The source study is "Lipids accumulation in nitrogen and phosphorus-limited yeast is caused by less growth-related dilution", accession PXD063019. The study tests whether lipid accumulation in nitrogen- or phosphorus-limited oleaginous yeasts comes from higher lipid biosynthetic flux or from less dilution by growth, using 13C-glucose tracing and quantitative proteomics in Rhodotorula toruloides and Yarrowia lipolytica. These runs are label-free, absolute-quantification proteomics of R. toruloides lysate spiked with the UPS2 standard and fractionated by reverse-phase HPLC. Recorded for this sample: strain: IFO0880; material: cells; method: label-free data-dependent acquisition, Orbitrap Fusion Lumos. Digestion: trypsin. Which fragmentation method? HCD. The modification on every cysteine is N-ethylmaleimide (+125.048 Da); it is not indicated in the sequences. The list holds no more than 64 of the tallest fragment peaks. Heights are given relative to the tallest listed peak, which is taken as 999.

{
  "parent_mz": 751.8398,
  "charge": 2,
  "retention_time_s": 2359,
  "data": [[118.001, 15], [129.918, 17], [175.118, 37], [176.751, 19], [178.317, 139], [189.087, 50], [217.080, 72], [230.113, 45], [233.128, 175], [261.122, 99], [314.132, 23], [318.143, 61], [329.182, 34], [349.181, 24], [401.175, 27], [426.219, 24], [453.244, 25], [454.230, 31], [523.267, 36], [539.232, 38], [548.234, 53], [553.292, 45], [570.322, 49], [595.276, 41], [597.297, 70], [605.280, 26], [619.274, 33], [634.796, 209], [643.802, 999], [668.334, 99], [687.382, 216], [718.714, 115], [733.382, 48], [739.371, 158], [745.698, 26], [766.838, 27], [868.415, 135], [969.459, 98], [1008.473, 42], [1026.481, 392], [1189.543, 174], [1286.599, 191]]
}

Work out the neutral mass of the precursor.
1501.665 Da, found by subtracting 1.00728 from the m/z and multiplying the difference by 2.

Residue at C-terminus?
Arginine (R).

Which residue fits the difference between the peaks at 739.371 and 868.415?
It works out to 129.044, which fits glutamate (E) (residue mass 129.043).

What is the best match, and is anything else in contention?
SEPYGTEAATFSSR
Certainty: firm

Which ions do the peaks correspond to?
{"175.118": "y1", "189.087": "a2", "217.080": "b2", "233.128": "internal PY-CO", "261.122": "internal PY", "314.132": "b3", "318.143": "internal PYG", "349.181": "y3", "548.234": "internal PYGTE", "595.276": "y11^2", "597.297": "y5", "619.274": "internal PYGTEA", "634.796": "y12-H2O^2", "643.802": "y12^2", "668.334": "y6", "739.371": "y7", "868.415": "y8", "969.459": "y9", "1008.473": "y10-H2O", "1026.481": "y10", "1189.543": "y11", "1286.599": "y12"}